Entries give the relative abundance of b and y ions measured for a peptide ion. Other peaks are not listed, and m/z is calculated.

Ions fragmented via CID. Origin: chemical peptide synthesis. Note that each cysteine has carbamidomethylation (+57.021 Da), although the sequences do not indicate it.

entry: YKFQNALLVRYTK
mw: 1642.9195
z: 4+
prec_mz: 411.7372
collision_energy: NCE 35
mzs: [147.113,189.780,206.116,220.121,222.803,248.160,260.497,284.150,284.166,292.166,298.192,321.871,333.700,341.171,359.885,376.690,390.242,402.572,433.232,439.234,446.784,451.594,466.263,482.303,494.293,499.945,539.308,539.324,567.293,567.325,603.354,617.359,666.393,676.888,681.336,698.890,752.373,779.477,865.457,892.561,978.541]
intensities: [3,1,1,1,1,1,3,3,3,5,4,3,11,8,19,15,55,8,2,2,100,37,1,39,85,6,39,39,6,6,1,5,4,4,2,1,3,1,1,1,1]
ann: ["y1","y4+++","y3++","b3++","y5+++","y2","y6+++","b4++","y4++","b2","y7+++","y8+++","y5++","b5++","y9+++","b6++","y6++","y10+++","b7++","b3","y7++","y11+++","b11+++","y8++","y12+++","b12+++","b9++","y9++","b4","y4","y10++","b10++","y5","y11++","b5","b11++","b6","y6","b7","y7","b8"]

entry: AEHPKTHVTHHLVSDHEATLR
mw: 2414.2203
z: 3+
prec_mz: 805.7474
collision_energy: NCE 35
mzs: [230.648,282.150,288.203,295.169,338.146,389.251,401.204,421.212,435.199,460.288,501.262,514.262,563.294,569.791,570.804,589.330,638.321,639.333,664.341,694.863,707.863,726.389,744.397,758.387,787.913,801.400,807.921,841.416,845.426,876.450,900.469,913.956,926.974,928.448,978.477,991.022,1001.516,1013.996,1027.517,1039.548,1064.520,1108.078,1121.062,1138.575,1140.601,1275.634,1277.660,1388.718,1414.719,1487.787,1515.766,1614.835,1689.846]
intensities: [1,1,1,1,12,1,1,1,1,6,1,1,3,2,3,3,11,13,3,22,6,31,16,6,4,1,1,5,17,9,4,1,15,26,6,13,2,1,30,100,1,1,4,8,20,1,6,1,1,1,1,1,1]
ann: ["y4++","b5++","y2","y5++","b3","y3","b7++","y7++","b4","y4","b9++","y9++","b5","b10++","y10++","y5","b11++","y11++","b6","b12++","y12++","y6","b13++","y13++","b14++","b7","y14++","y7","b15++","y15++","b8","b16++","y16++","y8","b17++","y17++","b9","b18++","y9","y18++","b19++","y19++","b20++","b10","y10","b11","y11","b12","y12","b13","y13","y14","b15"]

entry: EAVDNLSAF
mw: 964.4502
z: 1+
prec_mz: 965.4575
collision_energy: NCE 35
mzs: [300.155,324.155,415.182,437.239,529.225,551.282,642.309,666.309,729.341,765.378,800.378,836.415]
intensities: [1,1,2,2,8,7,39,18,28,59,100,1]
ann: ["b3","y3","b4","y4","b5","y5","b6","y6","b7","y7","b8","y8"]

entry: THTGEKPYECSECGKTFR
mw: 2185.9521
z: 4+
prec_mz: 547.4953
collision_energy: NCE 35
mzs: [175.119,184.448,199.095,203.455,212.121,239.114,251.129,276.169,299.813,304.679,305.484,322.187,327.664,340.162,348.498,376.190,384.695,423.235,425.182,430.852,457.722,492.732,511.887,522.243,526.226,527.210,546.217,551.330,554.585,572.747,588.915,602.259,608.352,622.598,637.269,645.775,654.321,710.296,718.800,751.373,767.327,768.382,790.311,818.822,831.374,882.869,897.425,914.437,974.930,984.457,1043.459,1043.479,1144.487,1273.530,1436.593,1533.646]
intensities: [3,1,2,1,1,74,1,1,1,5,2,17,1,7,1,7,55,22,2,2,5,11,53,58,24,5,1,2,15,30,2,5,12,2,37,23,11,17,23,2,100,49,1,4,11,1,4,1,1,1,1,1,1,1,1,1]
ann: ["y1","y4+++","b4++","y5+++","y3++","b2","b7+++","y4++","y7+++","y5++","b8+++","y2","b6++","b3","b9+++","b7++","y6++","y3","y10+++","b11+++","b8++","y8++","y12+++","b9++","b5","b13+++","b14+++","y4","y13+++","y9++","b15+++","b10++","y5","b16+++","y10++","b11++","b6","b12++","y11++","b7","y12++","y6","b13++","b14++","y13++","b15++","y7","b8","y16++","y8","y17++","b9","y9","y10","y11","y12"]